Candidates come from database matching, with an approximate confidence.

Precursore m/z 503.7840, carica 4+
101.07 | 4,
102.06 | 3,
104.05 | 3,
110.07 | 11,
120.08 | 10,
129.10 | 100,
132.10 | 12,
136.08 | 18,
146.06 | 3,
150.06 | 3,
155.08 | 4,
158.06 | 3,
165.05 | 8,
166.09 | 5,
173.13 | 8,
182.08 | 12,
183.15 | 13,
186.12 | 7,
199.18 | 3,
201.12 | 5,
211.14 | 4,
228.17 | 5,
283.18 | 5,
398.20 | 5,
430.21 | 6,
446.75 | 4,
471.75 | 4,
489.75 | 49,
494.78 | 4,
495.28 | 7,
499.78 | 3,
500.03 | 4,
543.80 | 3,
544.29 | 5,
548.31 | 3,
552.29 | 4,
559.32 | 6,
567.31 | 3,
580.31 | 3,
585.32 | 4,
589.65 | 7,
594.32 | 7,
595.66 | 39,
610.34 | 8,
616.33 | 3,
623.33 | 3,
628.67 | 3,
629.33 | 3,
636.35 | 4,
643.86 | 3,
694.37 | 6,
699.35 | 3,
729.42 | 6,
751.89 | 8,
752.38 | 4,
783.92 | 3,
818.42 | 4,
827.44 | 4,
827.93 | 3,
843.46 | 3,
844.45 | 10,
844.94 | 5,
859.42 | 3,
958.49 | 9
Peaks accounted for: 132.10 is y1 +L | 559.32 is y5 | 729.42 is y7 +GI | 843.46 is y8 +N | 958.49 is y9 +D | 543.80 is y10^2 +K | 594.32 is y11^2 +T | 643.86 is y12^2 +V | 694.37 is y13^2 +T | 751.89 is y14^2 +D | 544.29 is y15^3 +K | 844.45 is y16^2 +G | 595.66 is y17^3 +P | 628.67 is y18^3 +V | 228.17 is b2 +KV | 585.32 is b11^2 | 201.12 is y2-H2O | 211.14 is b2-NH3 | 283.18 is int PGK | 398.20 is int PGKD
Peptide call: KVPGKDTVTKDNGIRPSSL [confident, 99%]
PTMs: none | Elemental formula: C86H150N26O29 | Calculated monoisotopic mass: 2011.1062 Da | Mass error: +0.3 ppm | Matched intensity: 29%

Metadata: The material is from Homo sapiens. Sarkosyl-insoluble filaments, HFIP disassembly, urea, reduction/alkylation, chymotrypsin digestion, STAGE-tip fractionation (5-60% MeCN), nanoLC C18, Q Exactive Plus, DDA top15. Experimental condition: material: prefrontal cortex, sarkosyl-insoluble filament extract; clinical group: FTLD-TDP type C; extract: sarkosyl-insoluble, chymotrypsin digest; fraction: 4. The protease here was chymotrypsin. Mass spectrometer: Q Exactive Plus. Fragmentation method: HCD.